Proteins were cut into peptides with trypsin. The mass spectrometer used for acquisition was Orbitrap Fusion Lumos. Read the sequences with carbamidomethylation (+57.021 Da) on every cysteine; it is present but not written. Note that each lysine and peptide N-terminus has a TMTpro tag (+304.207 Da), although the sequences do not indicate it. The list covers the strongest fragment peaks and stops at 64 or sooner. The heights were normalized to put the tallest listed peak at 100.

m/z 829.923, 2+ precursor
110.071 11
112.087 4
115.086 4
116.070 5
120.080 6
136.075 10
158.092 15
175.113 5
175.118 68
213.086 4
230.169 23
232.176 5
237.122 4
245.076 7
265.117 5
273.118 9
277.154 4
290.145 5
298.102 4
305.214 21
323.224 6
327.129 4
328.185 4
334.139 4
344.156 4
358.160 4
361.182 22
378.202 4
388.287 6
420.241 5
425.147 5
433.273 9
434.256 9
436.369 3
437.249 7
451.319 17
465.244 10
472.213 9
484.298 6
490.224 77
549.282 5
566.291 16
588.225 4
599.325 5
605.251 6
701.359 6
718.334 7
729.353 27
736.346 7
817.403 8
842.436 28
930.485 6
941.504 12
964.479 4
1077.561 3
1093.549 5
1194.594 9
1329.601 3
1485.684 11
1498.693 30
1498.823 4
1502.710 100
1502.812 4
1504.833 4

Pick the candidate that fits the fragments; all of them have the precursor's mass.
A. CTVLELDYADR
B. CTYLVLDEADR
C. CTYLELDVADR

B; CTYLVLDEADR. Counting the matched b and y ions gives 7 for A, 15 for B and 11 for C.

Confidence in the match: near certain
Matched peaks:
imm R-NH3	112.087
imm Y	136.075
y1-NH3	158.092
y1	175.118
internal TY-CO	237.122
internal DE	245.076
internal TY	265.117
y2-NH3	273.118
internal YL	277.154
y2	290.145
intact tag	305.214
internal VLD	328.185
y3-NH3	344.156
internal LDE	358.160
y3	361.182
internal TYL	378.202
a1	437.249
b1	465.244
y4-H2O	472.213
y4	490.224
b2	566.291
y5-NH3	588.225
y5	605.251
a3	701.359
y6	718.334
b3	729.353
y7	817.403
b4	842.436
y8	930.485
b5	941.504
y9	1093.549
y10	1194.594